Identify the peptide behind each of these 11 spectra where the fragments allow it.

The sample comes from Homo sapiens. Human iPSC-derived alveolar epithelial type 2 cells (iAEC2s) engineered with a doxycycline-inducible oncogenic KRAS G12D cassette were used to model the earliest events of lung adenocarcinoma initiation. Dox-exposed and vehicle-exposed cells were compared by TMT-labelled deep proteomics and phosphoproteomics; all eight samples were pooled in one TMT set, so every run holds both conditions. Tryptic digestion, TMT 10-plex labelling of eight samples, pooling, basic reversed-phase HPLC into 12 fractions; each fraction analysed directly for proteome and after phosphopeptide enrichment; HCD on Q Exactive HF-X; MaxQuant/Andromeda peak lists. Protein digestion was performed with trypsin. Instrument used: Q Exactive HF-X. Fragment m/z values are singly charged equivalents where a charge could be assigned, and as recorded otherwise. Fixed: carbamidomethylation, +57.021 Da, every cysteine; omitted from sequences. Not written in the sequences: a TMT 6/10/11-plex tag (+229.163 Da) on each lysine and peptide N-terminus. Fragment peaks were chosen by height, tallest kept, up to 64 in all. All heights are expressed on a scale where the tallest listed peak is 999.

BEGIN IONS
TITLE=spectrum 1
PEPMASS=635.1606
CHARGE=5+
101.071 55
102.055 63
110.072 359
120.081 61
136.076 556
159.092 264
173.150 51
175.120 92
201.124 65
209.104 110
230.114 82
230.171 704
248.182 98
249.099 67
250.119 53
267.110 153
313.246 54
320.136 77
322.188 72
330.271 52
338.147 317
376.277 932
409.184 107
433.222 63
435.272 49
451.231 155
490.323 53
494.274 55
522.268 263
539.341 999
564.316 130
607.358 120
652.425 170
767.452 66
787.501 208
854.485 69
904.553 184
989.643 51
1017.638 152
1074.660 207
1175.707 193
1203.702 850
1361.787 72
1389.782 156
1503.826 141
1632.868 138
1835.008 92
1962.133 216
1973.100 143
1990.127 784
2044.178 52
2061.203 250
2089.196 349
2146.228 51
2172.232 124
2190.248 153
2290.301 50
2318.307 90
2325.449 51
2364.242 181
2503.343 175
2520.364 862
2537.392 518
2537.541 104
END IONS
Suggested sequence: TSEKLGEWNEKVTQSDLYK
Assignment confidence: almost certain, 99%
Not ruled out: nothing close
Identified fragments:
101.071: imm(Q)
102.055: imm(E)
136.076: imm(Y)
159.092: imm(W)
201.124: int(VT)
230.114: int(TQ)
230.171: tag ion
376.277: y1
539.341: y2
652.425: y3
767.452: y4
854.485: y5
904.553: b4
989.643: a5
1017.638: b5
1074.660: b6
1175.707: a7
1203.702: b7
1361.787: a8
1389.782: b8
1503.826: b9
1632.868: b10
1962.133: a11
1973.100: b11-NH3
1990.127: b11
2061.203: a12
2089.196: b12
2172.232: b13-H2O
2190.248: b13
2290.301: a14
2318.307: b14
2503.343: b16-NH3
2520.364: b16

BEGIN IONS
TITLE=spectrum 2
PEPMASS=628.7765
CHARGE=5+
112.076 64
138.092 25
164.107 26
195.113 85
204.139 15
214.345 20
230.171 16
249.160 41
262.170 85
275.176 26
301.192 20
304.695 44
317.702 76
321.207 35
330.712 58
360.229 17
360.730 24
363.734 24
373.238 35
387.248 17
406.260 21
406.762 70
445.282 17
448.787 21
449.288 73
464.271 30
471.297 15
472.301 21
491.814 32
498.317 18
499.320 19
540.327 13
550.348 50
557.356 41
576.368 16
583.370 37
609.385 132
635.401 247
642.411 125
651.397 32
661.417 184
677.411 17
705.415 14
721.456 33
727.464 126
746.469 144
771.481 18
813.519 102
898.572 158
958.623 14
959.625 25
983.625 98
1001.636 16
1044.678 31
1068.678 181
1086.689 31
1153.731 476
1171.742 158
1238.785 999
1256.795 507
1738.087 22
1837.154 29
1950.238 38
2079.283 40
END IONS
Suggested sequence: AYIQENLELVEKGFSNLKK
Assignment confidence: highly likely, 90%
Not ruled out: nothing close
Identified fragments:
230.171: tag ion
464.271: b2
705.415: b4
1738.087: y9
1837.154: y10
1950.238: y11
2079.283: y12

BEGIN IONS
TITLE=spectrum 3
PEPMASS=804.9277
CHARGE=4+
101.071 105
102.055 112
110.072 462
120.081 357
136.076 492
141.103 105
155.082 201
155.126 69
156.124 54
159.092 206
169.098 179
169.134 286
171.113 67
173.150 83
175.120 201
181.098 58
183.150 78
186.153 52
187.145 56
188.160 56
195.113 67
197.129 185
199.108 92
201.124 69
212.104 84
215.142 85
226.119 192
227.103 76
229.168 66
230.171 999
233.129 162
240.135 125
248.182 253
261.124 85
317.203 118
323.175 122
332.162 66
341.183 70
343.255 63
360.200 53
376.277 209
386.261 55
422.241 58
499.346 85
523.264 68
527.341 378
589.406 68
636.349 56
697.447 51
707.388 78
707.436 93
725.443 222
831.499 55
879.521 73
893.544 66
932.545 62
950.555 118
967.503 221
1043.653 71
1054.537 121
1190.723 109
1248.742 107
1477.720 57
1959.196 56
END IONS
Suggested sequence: SPLPTPGAPVPVPAATGPYYSPYALYGQR
Assignment confidence: highly likely, 90%
Not ruled out: nothing close
Identified fragments:
101.071: imm(Q)
136.076: imm(Y)
175.120: y1
226.119: int(PGA)
230.171: tag ion
240.135: int(PAA)
317.203: b1
323.175: int(PGAP)
332.162: int(PYA)
341.183: int(PAAT)
360.200: y3
386.261: a2
422.241: int(PGAPV)
499.346: a3
523.264: y4
527.341: b3
636.349: y5
697.447: a5
707.388: y6
707.436: b5-H2O
725.443: b5
879.521: b7
932.545: b8-H2O
950.555: b8
967.503: y8
1054.537: y9
1477.720: y12

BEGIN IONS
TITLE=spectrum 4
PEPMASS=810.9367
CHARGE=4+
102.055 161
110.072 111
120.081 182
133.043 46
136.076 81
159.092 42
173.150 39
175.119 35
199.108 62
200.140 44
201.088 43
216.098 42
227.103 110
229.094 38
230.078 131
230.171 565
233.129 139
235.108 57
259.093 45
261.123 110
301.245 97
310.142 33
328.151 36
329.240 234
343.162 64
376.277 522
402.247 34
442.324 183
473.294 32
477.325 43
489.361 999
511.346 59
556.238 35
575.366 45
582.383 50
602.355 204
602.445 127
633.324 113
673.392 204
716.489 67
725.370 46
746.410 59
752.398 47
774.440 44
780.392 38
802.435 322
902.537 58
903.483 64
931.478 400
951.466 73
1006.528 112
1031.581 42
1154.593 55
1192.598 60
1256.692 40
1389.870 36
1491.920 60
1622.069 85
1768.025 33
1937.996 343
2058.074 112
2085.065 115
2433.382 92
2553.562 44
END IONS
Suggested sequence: VICAEEPYICKDFPETNNILK
Assignment confidence: almost certain, 99%
Not ruled out: nothing close
Identified fragments:
102.055: imm(E)
120.081: imm(F)
133.043: imm(C(cam))
136.076: imm(Y)
199.108: int(EP-CO)
201.088: int(AE)
216.098: int(TN)
227.103: int(EP)
229.094: int(NN)
230.171: tag ion
233.129: int(PY-CO)
259.093: int(EE)
261.123: int(PY)
301.245: a1
310.142: int(PET-H2O)
328.151: int(PET)
329.240: b1
376.277: y1
442.324: b2
473.294: int(KD)
489.361: y2
556.238: int(PETNN)
602.355: b3
602.445: y3
633.324: int(CKD)
673.392: b4
716.489: y4
746.410: int(ICKD)
774.440: a5
780.392: int(CKDF)
802.435: b5
903.483: a6
931.478: b6
1006.528: int(PYICKD)

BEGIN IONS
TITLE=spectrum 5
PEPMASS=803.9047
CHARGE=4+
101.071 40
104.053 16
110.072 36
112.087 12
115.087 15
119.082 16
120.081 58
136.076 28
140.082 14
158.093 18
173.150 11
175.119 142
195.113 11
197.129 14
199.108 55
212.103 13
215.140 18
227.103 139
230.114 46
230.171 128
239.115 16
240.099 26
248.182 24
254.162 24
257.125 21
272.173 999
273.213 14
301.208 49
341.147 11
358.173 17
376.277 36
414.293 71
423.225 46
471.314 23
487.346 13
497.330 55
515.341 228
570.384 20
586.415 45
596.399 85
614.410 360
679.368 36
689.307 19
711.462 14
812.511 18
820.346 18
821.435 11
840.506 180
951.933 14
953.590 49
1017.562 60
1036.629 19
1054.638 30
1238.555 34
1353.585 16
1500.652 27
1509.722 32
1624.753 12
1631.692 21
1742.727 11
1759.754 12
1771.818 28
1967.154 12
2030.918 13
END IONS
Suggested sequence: ALTVPELTQQMFDSKNMMAACDPR
Assignment confidence: about even, 50%
Not ruled out: ALTVPELTQQMFDAKNM[Oxidation]MAACDPR [about even, 45%]
Another sequence also explains some of the peaks.
Identified fragments, taking the likeliest candidate:
101.071: imm(Q)
104.053: imm(M)
112.087: imm(R-NH3)
120.081: imm(F)
158.093: y1-NH3
175.119: y1
197.129: int(VP)
199.108: int(PE-CO)
212.103: int(TQ-H2O)
215.140: int(LT)
227.103: int(PE)
230.114: int(TQ)
230.171: tag ion
254.162: y2-H2O
257.125: int(QQ)
272.173: y2
273.213: a1
301.208: b1
358.173: int(TQQ)
414.293: b2
487.346: a3
497.330: b3-H2O
515.341: b3
586.415: a4
596.399: b4-H2O
614.410: b4
689.307: y6
711.462: b5
812.511: a6
820.346: y7
840.506: b6
951.933: y14++
953.590: b7
1036.629: b8-H2O
1054.638: b8
1509.722: y11
1624.753: y12
1771.818: y13
2030.918: y15

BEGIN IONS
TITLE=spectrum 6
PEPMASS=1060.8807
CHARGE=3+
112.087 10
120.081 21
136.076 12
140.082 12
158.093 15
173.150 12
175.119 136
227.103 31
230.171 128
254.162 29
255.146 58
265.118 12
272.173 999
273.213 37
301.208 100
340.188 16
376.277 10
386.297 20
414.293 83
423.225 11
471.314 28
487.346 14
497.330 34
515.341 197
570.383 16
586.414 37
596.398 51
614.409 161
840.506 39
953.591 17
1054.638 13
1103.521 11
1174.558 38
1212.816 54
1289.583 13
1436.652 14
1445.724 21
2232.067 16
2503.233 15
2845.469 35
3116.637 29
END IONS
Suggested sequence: ALTVPELTQQVFDAKNMM[Oxidation]AACDPR
Assignment confidence: about even, 45%
Not ruled out: ALTVPELTQQVFDAKNM[Oxidation]MAACDPR [about even, 45%]
Localization is not certain.
Identified fragments, taking the likeliest candidate:
112.087: imm(R-NH3)
120.081: imm(F)
158.093: y1-NH3
175.119: y1
227.103: int(PE)
230.171: tag ion
254.162: y2-H2O
255.146: y2-NH3
272.173: y2
273.213: a1
301.208: b1
340.188: int(PEL)
386.297: a2
414.293: b2
487.346: a3
497.330: b3-H2O
515.341: b3
586.414: a4
596.398: b4-H2O
614.409: b4
840.506: b6
953.591: b7
1054.638: b8
1445.724: y11-CH4SO
2503.233: y20-CH4SO
2845.469: b22-CH4SO

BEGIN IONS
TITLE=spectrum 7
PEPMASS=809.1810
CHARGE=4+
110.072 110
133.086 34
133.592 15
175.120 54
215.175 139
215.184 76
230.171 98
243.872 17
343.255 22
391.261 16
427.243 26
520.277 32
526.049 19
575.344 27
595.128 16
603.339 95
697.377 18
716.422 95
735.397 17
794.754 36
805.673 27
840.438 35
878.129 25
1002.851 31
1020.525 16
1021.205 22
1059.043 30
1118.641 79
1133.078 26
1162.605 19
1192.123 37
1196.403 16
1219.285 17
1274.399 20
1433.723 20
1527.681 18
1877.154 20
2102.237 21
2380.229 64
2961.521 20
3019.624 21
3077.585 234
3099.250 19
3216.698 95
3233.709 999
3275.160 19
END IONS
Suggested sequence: LMELHGEGSSSGKATGDETGAKVER
Assignment confidence: highly likely, 90%
Not ruled out: nothing close
Identified fragments:
110.072: imm(H)
175.120: y1
230.171: tag ion
343.255: b1
427.243: b5++
520.277: b7++
575.344: a3
603.339: b3
716.422: b4
1118.641: y8
1162.605: y19++
3233.709: p

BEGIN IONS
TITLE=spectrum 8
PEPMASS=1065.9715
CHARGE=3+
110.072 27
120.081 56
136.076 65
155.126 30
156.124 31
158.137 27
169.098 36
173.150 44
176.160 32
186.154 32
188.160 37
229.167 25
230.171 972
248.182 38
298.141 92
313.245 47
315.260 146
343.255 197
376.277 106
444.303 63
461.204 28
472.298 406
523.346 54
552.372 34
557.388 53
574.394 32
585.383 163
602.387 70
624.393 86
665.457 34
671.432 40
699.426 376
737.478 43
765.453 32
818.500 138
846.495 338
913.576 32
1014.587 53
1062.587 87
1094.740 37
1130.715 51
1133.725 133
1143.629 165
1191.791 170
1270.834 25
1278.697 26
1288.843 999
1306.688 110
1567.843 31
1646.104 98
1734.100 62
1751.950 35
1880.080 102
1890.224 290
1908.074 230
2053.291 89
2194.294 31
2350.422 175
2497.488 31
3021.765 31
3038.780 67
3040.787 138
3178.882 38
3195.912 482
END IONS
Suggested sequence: IEINFPAEYPFKPPKITFK
Assignment confidence: almost certain, 99%
Not ruled out: nothing close
Identified fragments:
120.081: imm(F)
136.076: imm(Y)
169.098: int(PA)
230.171: tag ion
298.141: int(PAE)
315.260: a1
343.255: b1
376.277: y1
444.303: a2
461.204: int(PAEY)
472.298: b2
523.346: y2
552.372: int(KPP)
557.388: a3
585.383: b3
602.387: int(PFK)
624.393: y3
665.457: int(PPKI)
671.432: a4
699.426: b4
737.478: y4
765.453: int(YPFK)
818.500: a5
846.495: b5
913.576: int(PPKITF)
1014.587: b7
1094.740: y5
1143.629: b8
1191.791: y6
1270.834: y7-H2O
1278.697: a9
1288.843: y7
1306.688: b9
1646.104: y8
1880.080: a12
1890.224: y10
1908.074: b12
2053.291: y11
2350.422: y14
2497.488: y15
3195.912: p

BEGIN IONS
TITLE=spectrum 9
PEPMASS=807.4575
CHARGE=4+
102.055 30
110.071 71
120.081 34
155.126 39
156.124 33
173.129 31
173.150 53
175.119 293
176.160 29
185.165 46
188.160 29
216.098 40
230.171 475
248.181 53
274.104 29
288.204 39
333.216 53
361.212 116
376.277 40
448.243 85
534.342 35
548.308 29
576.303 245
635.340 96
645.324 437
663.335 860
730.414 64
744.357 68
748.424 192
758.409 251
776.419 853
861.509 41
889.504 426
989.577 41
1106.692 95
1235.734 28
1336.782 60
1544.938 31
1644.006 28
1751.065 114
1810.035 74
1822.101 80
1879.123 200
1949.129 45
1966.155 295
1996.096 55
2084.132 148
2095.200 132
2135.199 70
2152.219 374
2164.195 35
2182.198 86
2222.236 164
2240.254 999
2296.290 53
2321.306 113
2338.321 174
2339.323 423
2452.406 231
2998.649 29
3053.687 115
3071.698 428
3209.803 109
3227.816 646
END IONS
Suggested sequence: MSQSIIVSGESGAGKTENTKFVLR
Assignment confidence: almost certain, 99%
Not ruled out: nothing close
Identified fragments:
102.055: imm(E)
120.081: imm(F)
175.119: y1
216.098: int(SQ)
230.171: tag ion
274.104: int(SGE)
288.204: y2
333.216: a1
361.212: b1
448.243: b2
534.342: y4
548.308: a3
576.303: b3
635.340: a4
645.324: b4-H2O
663.335: b4
748.424: a5
758.409: b5-H2O
776.419: b5
861.509: a6
889.504: b6
1106.692: y7
1235.734: y8
1336.782: y9
1751.065: y11
1822.101: y12
1879.123: y13
1949.129: y14-NH3
1966.155: y14
2095.200: y15
2135.199: y16-NH3
2152.219: y16
2222.236: y17-NH3
2321.306: y18-NH3
2338.321: y18
2339.323: y18 isotope

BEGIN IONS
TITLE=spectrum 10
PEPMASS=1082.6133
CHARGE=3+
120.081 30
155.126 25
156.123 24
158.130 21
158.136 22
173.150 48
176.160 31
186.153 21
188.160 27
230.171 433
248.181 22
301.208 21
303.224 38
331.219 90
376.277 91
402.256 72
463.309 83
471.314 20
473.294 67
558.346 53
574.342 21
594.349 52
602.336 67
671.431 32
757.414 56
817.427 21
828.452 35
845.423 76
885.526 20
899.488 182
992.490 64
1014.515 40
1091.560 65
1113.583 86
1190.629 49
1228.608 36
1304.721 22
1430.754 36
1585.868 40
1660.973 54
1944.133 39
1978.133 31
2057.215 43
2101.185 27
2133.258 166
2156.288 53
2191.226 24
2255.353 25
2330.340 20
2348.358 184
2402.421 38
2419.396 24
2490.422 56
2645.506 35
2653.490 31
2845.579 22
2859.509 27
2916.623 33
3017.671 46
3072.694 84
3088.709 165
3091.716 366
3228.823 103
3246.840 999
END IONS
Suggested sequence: TAAENEFVVLKKDVDAAYMSK
Assignment confidence: almost certain, 99%
Not ruled out: nothing close
Identified fragments:
120.081: imm(F)
230.171: tag ion
303.224: a1
331.219: b1
376.277: y1
402.256: b2
463.309: y2
473.294: b3
574.342: a4
594.349: y3
602.336: b4
757.414: y4
817.427: a6
828.452: y5
845.423: b6
899.488: y6
992.490: b7
1014.515: y7
1091.560: b8
1113.583: y8
1190.629: b9
1228.608: y9
1585.868: y10
1660.973: b11
2133.258: b13
2330.340: b15-NH3

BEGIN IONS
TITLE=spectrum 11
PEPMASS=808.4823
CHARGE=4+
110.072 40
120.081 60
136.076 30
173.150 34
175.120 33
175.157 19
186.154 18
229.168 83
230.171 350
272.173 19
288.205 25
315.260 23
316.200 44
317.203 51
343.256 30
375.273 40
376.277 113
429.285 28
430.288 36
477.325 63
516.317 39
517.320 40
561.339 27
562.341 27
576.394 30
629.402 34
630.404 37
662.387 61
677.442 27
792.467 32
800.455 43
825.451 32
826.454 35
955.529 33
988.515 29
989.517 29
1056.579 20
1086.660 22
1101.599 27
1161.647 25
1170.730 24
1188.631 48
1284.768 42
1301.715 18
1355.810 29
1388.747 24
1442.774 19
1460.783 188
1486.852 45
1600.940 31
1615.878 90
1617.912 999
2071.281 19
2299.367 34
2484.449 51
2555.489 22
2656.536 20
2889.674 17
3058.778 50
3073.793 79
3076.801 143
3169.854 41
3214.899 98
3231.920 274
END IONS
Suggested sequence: LNENIKNAMLIKGGNANATVTK
Assignment confidence: highly likely, 90%
Not ruled out: nothing close
Identified fragments:
230.171: tag ion
315.260: a1
343.256: b1
376.277: y1
477.325: y2
576.394: y3
677.442: y4
1161.647: y10
1170.730: b6
1284.768: b7
1355.810: b8
1486.852: b9